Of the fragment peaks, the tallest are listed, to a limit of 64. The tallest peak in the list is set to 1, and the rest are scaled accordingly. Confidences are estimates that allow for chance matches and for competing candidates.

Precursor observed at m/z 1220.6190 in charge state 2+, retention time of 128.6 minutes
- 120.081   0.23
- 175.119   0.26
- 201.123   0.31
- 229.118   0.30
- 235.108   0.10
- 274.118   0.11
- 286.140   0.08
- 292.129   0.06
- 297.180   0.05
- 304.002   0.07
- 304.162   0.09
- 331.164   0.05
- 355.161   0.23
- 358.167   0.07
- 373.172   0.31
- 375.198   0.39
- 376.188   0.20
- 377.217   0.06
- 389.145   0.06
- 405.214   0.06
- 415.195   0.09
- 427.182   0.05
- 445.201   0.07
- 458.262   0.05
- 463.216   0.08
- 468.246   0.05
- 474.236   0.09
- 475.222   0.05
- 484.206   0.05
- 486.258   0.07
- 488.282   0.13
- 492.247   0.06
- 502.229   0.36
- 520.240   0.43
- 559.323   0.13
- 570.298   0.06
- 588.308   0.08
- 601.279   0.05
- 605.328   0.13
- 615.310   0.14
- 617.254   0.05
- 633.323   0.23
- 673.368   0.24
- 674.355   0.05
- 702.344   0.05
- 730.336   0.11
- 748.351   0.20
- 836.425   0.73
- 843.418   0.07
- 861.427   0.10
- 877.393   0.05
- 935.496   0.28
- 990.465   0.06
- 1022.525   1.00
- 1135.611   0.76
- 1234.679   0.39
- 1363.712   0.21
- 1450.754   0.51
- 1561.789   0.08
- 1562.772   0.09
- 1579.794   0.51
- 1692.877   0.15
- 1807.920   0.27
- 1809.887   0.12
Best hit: DIFSGIDIESEVLSVYNAIAER (secure, 99%)
Mods: none; Calculated mass: 2439.2169 Da; Matched intensity: 86%; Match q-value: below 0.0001; From protein: 5-methyltetrahydropteroyltriglutamate--homocysteine S-methyltransferase (metE, A0AAI8QHW5); Residues: 207-228; Measured neutral mass: 2439.223 Da; Order not shown by the fragments: D1-I2
What each peak is: imm. F at 120.081, y1 at 175.119, a2 at 201.123, b2 at 229.118, int FS at 235.108, int FSG-H2O at 274.118, int GID at 286.140, int FSG at 292.129, y2 at 304.162, y3-NH3 at 358.167, int SGID at 373.172, y3 at 375.198, b3 at 376.188, int IFSG at 405.214, b4 at 463.216, y4 at 488.282, a5 at 492.247, b5-H2O at 502.229, b5 at 520.240, y5 at 559.323, a6 at 605.328, b6-H2O at 615.310, b6 at 633.323, y6 at 673.368, b7-H2O at 730.336, b7 at 748.351, y7 at 836.425, b8-H2O at 843.418, b8 at 861.427, y8 at 935.496, y9 at 1022.525, y10 at 1135.611, y11 at 1234.679, y12 at 1363.712, y13 at 1450.754, y14-H2O at 1561.789, y14-NH3 at 1562.772, y14 at 1579.794, y15 at 1692.877, y16 at 1807.920

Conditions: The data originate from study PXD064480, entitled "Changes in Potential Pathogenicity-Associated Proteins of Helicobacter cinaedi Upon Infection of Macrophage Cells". In terms of species, the sample is from Helicobacter cinaedi CCUG 18818 = ATCC BAA-847. Experimental condition: strain: ATCC BAA-847. The digest was prepared with trypsin. Instrument = Q Exactive HF.